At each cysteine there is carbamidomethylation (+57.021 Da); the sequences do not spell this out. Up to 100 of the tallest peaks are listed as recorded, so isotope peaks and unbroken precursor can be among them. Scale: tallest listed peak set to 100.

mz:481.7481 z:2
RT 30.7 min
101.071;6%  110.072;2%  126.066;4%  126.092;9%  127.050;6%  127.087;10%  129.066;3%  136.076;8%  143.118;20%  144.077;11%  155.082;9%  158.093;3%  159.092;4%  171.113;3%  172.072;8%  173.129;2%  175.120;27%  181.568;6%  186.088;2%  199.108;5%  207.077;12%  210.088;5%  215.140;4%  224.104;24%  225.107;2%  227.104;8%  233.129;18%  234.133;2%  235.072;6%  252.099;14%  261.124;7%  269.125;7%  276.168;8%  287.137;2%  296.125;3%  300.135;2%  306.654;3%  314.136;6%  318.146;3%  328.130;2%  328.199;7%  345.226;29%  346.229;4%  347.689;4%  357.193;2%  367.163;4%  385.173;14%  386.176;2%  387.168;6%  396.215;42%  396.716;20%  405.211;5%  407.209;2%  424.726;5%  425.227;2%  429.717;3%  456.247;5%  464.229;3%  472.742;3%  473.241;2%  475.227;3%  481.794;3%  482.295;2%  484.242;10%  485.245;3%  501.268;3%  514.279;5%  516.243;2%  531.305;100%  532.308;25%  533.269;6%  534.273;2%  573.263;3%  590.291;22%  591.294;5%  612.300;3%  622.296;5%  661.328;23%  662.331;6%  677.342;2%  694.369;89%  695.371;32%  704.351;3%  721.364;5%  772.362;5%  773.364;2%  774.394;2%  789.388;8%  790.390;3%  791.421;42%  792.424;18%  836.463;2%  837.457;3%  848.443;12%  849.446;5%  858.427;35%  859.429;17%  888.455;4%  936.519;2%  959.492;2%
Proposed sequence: NGPYWK[+42.0106]R (near certain, 99%)
Molecular formula: C45H63N13O11; Calculated monoisotopic mass: 961.4770 Da; Precursor error: +4.8 ppm; Explained intensity: 63%; Neutral mass: 961.482 Da; Stretches of unproven order: none
Annotated peaks: K(ac)-NH3 immonium at 126.09, int GP-CO at 127.09, Y immonium at 136.08, K(ac) immonium at 143.12, a2 at 144.08, int GP at 155.08, y1-NH3 at 158.09, W immonium at 159.09, b2 at 172.07, y1 at 175.12, int PY-CO at 233.13, int PY-CO 13C at 234.13, b3-NH3 at 252.10, int PY at 261.12, b3 at 269.13, int GPY at 318.15, y2-NH3 at 328.20, y2 at 345.23, y2 13C at 346.23, y4++ at 347.69, int WK[+42.0106] at 357.19, y5++ at 396.22, y5++ 13C at 396.72, y6++ at 424.73, y6++ 13C at 425.23, p-H2O++ at 472.74, p-H2O++ 13C at 473.24, y3-NH3 at 514.28, y3 at 531.31, y3 13C at 532.31, y4-NH3 at 677.34, y4 at 694.37, y4 13C at 695.37, y5-NH3 at 774.39, y5 at 791.42, y5 13C at 792.42, y6 at 848.44, y6 13C at 849.45

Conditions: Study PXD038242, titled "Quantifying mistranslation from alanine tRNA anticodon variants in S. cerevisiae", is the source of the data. Sample source (organism): Saccharomyces cerevisiae. Sample details: material: cells; medium: medium lacking leucine and uracil. Digestion enzyme: trypsin. Mass spectrometer: Orbitrap Eclipse. Fragmentation method: HCD.